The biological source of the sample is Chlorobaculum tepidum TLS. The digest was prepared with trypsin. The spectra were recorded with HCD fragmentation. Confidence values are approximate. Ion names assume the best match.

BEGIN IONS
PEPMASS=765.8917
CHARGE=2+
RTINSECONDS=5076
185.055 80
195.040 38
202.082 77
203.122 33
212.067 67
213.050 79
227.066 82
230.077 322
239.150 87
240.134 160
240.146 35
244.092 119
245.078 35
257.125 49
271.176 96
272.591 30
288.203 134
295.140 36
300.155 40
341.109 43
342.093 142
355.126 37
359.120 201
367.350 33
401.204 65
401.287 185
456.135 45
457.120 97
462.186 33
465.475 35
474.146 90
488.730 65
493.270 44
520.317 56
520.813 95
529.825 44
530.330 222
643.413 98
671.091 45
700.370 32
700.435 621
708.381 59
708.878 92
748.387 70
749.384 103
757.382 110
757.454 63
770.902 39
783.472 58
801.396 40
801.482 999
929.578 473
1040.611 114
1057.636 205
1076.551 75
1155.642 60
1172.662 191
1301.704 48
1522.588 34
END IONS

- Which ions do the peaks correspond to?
  a2 at 202.082, b2-H2O at 212.067, b2-NH3 at 213.050, ED-H2O internal at 227.066, b2 at 230.077, NE internal at 244.092, ED internal at 245.078, y2-NH3 at 271.176, y2 at 288.203, GIE internal at 300.155, b3-H2O at 341.109, b3-NH3 at 342.093, b3 at 359.120, TGIE internal at 401.204, y3 at 401.287, b4-H2O at 456.135, b4-NH3 at 457.120, b4 at 474.146, y9-H2O(2+) at 520.317, y9-NH3(2+) at 520.813, y4 at 530.330, y5 at 643.413, y6 at 700.435, y12(2+) at 708.381, y12(2+) isotope at 708.878, p-NH3(2+) at 757.382, y7-H2O at 783.472, y7 at 801.482, y8 at 929.578, y9-NH3 at 1040.611, y9 at 1057.636, y10-NH3 at 1155.642, y10 at 1172.662, y11 at 1301.704

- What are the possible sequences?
  1. DNEDQKTGIEIIR	very high, 99%

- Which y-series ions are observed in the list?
  y2, y3, y4, y5, y6, y7, y8, y9, y10, y11 and y12.

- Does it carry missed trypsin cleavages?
  The missed-cleavage count is 1, with no cut after K6.

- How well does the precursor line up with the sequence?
  By calculation the m/z is 765.8916, which means an error of +0.2 ppm.

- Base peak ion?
  It is y7 at m/z 801.482: the last 7 residues (TGIEIIR), charge 1+.